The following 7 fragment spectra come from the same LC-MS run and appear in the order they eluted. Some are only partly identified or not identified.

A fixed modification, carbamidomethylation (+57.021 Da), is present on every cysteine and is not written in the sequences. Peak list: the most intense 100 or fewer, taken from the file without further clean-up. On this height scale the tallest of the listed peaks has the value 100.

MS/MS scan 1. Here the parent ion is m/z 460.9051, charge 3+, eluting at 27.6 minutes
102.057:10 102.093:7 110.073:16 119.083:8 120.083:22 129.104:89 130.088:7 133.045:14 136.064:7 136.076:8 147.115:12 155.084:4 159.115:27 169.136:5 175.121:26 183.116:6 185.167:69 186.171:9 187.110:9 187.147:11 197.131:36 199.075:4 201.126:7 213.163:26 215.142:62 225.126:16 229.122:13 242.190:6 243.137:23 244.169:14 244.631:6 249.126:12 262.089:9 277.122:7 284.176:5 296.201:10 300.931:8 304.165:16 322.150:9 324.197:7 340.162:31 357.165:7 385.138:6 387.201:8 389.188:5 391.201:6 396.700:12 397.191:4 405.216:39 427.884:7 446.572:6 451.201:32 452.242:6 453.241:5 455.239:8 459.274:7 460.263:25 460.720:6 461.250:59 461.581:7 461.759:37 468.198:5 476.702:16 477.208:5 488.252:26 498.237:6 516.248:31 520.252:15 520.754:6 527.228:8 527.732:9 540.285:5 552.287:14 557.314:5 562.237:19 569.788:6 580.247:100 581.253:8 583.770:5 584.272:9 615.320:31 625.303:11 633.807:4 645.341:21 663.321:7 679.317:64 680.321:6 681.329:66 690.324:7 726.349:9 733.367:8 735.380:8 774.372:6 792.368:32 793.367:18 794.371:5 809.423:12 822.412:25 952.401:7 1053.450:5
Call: IVITCPNCHHK as its M+2 isotope
Certainty: probable
Chemical formula: C58H95N19O16S2
Calculated monoisotopic mass: 1377.6646 Da
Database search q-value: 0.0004
Residues whose order the peaks leave open: I1-V2, P6-H9
Identified fragments:
* 110.073 = imm. H
* 129.104 = y(1)-H2O
* 130.088 = y(1)-NH3
* 133.045 = imm. C(cam)
* 147.115 = y(1)
* 185.167 = a(2)
* 186.171 = a(2) 13C
* 213.163 = b(2)
* 284.176 = y(2)
* 476.702 = y(7)++
* 477.208 = y(7)++ 13C
* 527.228 = y(8)++
* 527.732 = y(8)++ 13C
* 583.770 = y(9)++
* 584.272 = y(9)++ 13C
* 792.368 = y(6)
* 793.367 = y(6) 13C
* 794.371 = y(6) 13C2
* 952.401 = y(7)
* 1053.450 = y(8)

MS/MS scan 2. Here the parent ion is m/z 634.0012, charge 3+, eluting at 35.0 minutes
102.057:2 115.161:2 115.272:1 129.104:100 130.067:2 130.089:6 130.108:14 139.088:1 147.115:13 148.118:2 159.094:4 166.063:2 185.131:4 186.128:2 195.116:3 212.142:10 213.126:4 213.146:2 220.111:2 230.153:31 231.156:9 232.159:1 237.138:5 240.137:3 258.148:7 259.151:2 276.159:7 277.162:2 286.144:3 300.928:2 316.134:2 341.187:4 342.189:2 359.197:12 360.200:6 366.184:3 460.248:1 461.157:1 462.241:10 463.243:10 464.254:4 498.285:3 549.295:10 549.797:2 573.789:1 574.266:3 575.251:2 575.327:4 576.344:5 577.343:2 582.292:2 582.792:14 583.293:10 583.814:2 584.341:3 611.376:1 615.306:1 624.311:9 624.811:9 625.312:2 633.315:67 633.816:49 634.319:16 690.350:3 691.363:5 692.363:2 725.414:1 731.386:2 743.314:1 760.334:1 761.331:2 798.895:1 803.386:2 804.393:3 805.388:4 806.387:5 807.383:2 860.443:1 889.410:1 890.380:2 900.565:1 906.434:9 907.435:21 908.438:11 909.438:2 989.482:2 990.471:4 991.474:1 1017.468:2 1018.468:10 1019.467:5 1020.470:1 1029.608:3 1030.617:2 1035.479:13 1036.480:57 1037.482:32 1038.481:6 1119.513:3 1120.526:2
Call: RVNQLNGQEDEVELQK as its M+1 isotope
Certainty: favoured
Identified fragments:
* 102.057 = imm. E
* 129.104 = y(1)-H2O
* 130.089 = y(1)-NH3
* 130.108 = y(1)-H2O 13C
* 147.115 = y(1)
* 148.118 = y(1) 13C
* 258.148 = y(2)-NH3
* 259.151 = y(2)-NH3 13C
* 498.285 = b(4)
* 611.376 = b(5)
* 725.414 = b(6)
* 804.393 = b(14)-NH3++
* 860.443 = y(7)
* 989.482 = y(8)

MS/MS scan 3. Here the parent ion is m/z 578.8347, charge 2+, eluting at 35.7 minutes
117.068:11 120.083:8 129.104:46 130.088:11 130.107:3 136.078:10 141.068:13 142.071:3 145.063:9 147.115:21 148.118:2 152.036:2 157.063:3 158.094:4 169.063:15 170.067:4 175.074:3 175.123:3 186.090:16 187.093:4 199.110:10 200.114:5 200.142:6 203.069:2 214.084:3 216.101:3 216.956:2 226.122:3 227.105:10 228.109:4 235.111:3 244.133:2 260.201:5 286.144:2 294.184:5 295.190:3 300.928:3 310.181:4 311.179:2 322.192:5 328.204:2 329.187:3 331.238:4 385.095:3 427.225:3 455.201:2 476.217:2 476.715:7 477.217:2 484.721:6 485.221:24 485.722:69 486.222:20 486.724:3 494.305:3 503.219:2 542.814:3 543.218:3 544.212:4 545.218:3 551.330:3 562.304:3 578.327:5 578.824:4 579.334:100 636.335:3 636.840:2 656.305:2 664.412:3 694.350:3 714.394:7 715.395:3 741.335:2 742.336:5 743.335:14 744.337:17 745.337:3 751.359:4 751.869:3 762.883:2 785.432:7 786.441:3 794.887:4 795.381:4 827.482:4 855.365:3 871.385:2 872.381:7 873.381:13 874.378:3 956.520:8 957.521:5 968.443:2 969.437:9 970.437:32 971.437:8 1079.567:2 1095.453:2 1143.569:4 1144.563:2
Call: AKEYIAAVYK as its M+1 isotope
Certainty: probable
Chemical formula: C55H86N12O15
Calculated monoisotopic mass: 1154.6336 Da
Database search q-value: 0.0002
Residues whose order the peaks leave open: A6-V8
Identified fragments:
* 129.104 = y(1)-H2O
* 130.088 = y(1)-NH3
* 130.107 = y(1)-H2O 13C
* 136.078 = imm. Y
* 147.115 = y(1)
* 148.118 = y(1) 13C
* 200.142 = b(2)
* 310.181 = y(2)
* 311.179 = b(3)-H2O
* 329.187 = b(3)
* 542.814 = y(9)++
* 551.330 = y(5)
* 664.412 = y(6)
* 827.482 = y(7)
* 956.520 = y(8)
* 957.521 = y(8) 13C

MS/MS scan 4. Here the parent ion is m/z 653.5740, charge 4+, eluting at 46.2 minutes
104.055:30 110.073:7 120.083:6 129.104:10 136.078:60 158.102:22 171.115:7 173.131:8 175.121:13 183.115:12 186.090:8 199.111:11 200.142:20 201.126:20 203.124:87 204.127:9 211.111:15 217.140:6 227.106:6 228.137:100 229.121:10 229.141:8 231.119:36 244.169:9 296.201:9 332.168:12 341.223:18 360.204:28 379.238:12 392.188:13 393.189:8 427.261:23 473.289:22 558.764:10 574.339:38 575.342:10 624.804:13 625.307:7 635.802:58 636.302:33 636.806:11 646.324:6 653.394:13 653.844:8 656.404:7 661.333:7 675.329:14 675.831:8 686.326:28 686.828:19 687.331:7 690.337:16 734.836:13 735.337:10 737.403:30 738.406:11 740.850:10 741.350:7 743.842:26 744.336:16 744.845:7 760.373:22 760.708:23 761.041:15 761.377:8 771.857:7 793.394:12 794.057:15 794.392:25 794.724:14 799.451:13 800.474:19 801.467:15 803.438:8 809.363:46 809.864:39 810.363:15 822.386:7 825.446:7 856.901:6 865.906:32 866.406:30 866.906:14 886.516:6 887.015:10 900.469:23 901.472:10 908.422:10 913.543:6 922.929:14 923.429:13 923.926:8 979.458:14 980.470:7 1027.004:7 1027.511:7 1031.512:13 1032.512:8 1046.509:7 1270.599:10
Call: MVTPEGEVKGEHDGLMYYTIGQR as its M+1 isotope
Certainty: secure
Chemical formula: C113H176N30O37S2
Calculated monoisotopic mass: 2609.2254 Da
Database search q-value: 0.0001
Residues whose order the peaks leave open: M1-V2, P4-E5, G6-L15, G21-Q22
Identified fragments:
* 104.055 = imm. M
* 110.073 = imm. H
* 136.078 = imm. Y
* 175.121 = y(1)
* 203.124 = a(2)
* 204.127 = a(2) 13C
* 231.119 = b(2)
* 332.168 = b(3)
* 360.204 = y(3)
* 473.289 = y(4)
* 574.339 = y(5)
* 575.342 = y(5) 13C
* 737.403 = y(6)
* 738.406 = y(6) 13C
* 760.373 = y(20)+++
* 760.708 = y(20)+++ 13C
* 761.041 = y(20)+++ 13C2
* 761.377 = y(20)+++ 13C3
* 794.057 = y(21)+++
* 794.392 = y(21)+++ 13C
* 794.724 = y(21)+++ 13C2
* 900.469 = y(7)
* 901.472 = y(7) 13C
* 1027.004 = y(18)++
* 1027.511 = y(18)++ 13C
* 1031.512 = y(8)
* 1032.512 = y(8) 13C

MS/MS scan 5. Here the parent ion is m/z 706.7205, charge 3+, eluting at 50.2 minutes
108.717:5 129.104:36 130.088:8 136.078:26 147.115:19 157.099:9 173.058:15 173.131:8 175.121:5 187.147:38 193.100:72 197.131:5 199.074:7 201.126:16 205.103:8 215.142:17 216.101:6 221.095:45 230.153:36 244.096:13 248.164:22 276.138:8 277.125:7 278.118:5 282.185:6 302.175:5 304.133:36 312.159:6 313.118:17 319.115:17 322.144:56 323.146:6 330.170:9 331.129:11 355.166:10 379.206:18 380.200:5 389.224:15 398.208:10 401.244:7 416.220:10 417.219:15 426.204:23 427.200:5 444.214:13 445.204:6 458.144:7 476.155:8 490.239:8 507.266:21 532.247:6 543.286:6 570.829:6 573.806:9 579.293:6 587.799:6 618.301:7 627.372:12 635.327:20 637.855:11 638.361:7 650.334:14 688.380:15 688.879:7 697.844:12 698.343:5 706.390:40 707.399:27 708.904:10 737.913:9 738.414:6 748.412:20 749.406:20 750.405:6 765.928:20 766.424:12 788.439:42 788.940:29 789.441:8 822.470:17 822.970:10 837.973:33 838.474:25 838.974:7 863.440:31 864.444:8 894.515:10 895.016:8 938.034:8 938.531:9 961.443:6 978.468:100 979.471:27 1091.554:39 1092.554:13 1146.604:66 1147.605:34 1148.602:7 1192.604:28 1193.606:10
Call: N(deam)GASLVTVTKPNSVVAEQFR
Certainty: secure
Chemical formula: C92H152N26O31
Calculated monoisotopic mass: 2117.1117 Da
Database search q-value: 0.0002
Residues whose order the peaks leave open: N1-G2, P11-V14, E17-F19
Identified fragments:
* 173.058 = b(2)
* 175.121 = y(1)
* 216.101 = a(3)
* 244.096 = b(3)
* 302.175 = TVT internal
* 313.118 = b(4)-H2O
* 331.129 = b(4)
* 398.208 = PNSV internal
* 401.244 = SLVT internal
* 416.220 = a(5)
* 426.204 = b(5)-H2O
* 444.214 = b(5)
* 543.286 = b(6)
* 573.806 = y(10)++
* 579.293 = y(4)
* 637.855 = y(11)++
* 638.361 = y(11)++ 13C
* 650.334 = y(5)
* 688.380 = y(12)++
* 688.879 = y(12)++ 13C
* 737.913 = y(13)++
* 738.414 = y(13)++ 13C
* 749.406 = y(6)
* 750.405 = y(6) 13C
* 788.439 = y(14)++
* 788.940 = y(14)++ 13C
* 789.441 = y(14)++ 13C2
* 837.973 = y(15)++
* 838.474 = y(15)++ 13C
* 838.974 = y(15)++ 13C2
* 894.515 = y(16)++
* 895.016 = y(16)++ 13C
* 938.034 = y(17)++
* 938.531 = y(17)++ 13C
* 1146.604 = y(10)
* 1147.605 = y(10) 13C
* 1148.602 = y(10) 13C2

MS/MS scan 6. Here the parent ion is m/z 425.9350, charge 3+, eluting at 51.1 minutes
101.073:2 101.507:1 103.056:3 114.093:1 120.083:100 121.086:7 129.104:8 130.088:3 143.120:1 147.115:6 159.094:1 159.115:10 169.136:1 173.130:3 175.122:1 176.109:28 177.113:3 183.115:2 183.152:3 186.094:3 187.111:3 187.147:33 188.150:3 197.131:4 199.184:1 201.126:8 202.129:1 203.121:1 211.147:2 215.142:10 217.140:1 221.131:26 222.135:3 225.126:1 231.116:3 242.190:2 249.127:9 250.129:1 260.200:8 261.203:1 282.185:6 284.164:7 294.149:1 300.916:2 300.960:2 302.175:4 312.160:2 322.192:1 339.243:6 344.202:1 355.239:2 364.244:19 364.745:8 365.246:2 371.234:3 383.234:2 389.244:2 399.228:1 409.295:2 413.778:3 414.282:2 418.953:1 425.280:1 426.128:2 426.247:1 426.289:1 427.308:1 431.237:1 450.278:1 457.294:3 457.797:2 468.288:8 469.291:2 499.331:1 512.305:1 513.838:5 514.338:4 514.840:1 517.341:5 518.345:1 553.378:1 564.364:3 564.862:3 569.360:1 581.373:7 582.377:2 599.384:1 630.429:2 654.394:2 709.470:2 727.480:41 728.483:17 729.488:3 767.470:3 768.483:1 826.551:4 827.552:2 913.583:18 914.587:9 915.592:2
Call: FTISVPLKEIK as its M+1 isotope
Certainty: secure
Chemical formula: C61H103N13O16
Calculated monoisotopic mass: 1273.7646 Da
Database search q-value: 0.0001
Residues whose order the peaks leave open: none
Identified fragments:
* 120.083 = imm. F
* 121.086 = imm. F 13C
* 129.104 = y(1)-H2O
* 130.088 = y(1)-NH3
* 147.115 = y(1)
* 159.115 = SV-CO internal
* 169.136 = VP-CO internal
* 173.130 = IS-CO internal
* 183.115 = IS-H2O internal
* 183.152 = PL-CO internal
* 187.111 = SV internal
* 187.147 = TI-CO internal
* 188.150 = TI-CO internal 13C
* 197.131 = VP internal
* 201.126 = IS internal
* 202.129 = IS internal 13C
* 211.147 = PL internal
* 215.142 = TI internal
* 221.131 = a(2)
* 222.135 = a(2) 13C
* 231.116 = b(2)-H2O
* 242.190 = y(2)-H2O
* 249.127 = b(2)
* 250.129 = b(2) 13C
* 260.200 = y(2)
* 261.203 = y(2) 13C
* 284.164 = SVP internal
* 302.175 = TIS internal
* 339.243 = PLK internal
* 344.202 = b(3)-H2O
* 355.239 = y(6)-H2O++
* 364.244 = y(6)++
* 364.745 = y(6)++ 13C
* 365.246 = y(6)++ 13C2
* 371.234 = y(3)-H2O
* 389.244 = y(3)
* 413.778 = y(7)++
* 414.282 = y(7)++ 13C
* 431.237 = b(4)-H2O
* 457.294 = y(8)++
* 457.797 = y(8)++ 13C
* 468.288 = PLKE internal
* 469.291 = PLKE internal 13C
* 499.331 = y(4)-H2O
* 513.838 = y(9)++
* 514.338 = y(9)++ 13C
* 514.840 = y(9)++ 13C2
* 517.341 = y(4)
* 518.345 = y(4) 13C
* 564.364 = y(10)++
* 564.862 = y(10)++ 13C
* 581.373 = PLKEI internal
* 582.377 = PLKEI internal 13C
* 630.429 = y(5)
* 709.470 = y(6)-H2O
* 727.480 = y(6)
* 728.483 = y(6) 13C
* 729.488 = y(6) 13C2
* 826.551 = y(7)
* 827.552 = y(7) 13C
* 913.583 = y(8)
* 914.587 = y(8) 13C
* 915.592 = y(8) 13C2

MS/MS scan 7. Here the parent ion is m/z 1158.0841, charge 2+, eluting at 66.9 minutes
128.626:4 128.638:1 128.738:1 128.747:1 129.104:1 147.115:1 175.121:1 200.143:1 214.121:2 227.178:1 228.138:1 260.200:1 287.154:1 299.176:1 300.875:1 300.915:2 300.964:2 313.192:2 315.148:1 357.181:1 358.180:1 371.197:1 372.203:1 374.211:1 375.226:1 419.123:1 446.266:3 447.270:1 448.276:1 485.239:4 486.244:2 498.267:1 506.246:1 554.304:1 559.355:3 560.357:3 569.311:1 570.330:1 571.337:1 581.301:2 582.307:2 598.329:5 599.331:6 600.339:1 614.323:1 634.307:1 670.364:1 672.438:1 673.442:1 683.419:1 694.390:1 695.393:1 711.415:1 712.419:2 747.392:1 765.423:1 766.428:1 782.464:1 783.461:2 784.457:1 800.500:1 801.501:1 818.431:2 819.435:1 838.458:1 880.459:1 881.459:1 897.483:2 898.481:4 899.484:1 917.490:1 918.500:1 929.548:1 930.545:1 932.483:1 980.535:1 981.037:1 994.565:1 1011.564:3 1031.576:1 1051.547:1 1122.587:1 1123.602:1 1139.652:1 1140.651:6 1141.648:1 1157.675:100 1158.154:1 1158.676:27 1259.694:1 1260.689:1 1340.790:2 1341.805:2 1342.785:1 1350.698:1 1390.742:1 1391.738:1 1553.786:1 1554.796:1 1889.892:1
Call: VNVLGMM(ox)YMTQLVALQMAER as its M+1 isotope
Certainty: favoured
Other possibilities: VNVLGM(ox)MYMTQLVALQMAER as its M+1 isotope (outside chance)
The fragments leave the site open.
Identified fragments, taking the likeliest candidate:
* 175.121 = y(1)
* 214.121 = b(2)
* 313.192 = b(3)
* 506.246 = y(4)
* 634.307 = y(5)
* 747.392 = y(6)
* 818.431 = y(7)
* 819.435 = y(7) 13C
* 1259.694 = y(11)
* 1260.689 = y(11) 13C
* 1390.742 = y(12)
* 1391.738 = y(12) 13C

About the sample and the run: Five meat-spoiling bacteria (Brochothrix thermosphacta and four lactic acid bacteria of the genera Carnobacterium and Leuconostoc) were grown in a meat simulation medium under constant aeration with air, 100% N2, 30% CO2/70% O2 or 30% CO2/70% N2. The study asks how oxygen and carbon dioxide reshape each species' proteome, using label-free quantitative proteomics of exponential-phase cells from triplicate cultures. Digestion: trypsin. Instrument: Q Exactive HF-X; fragmentation: HCD.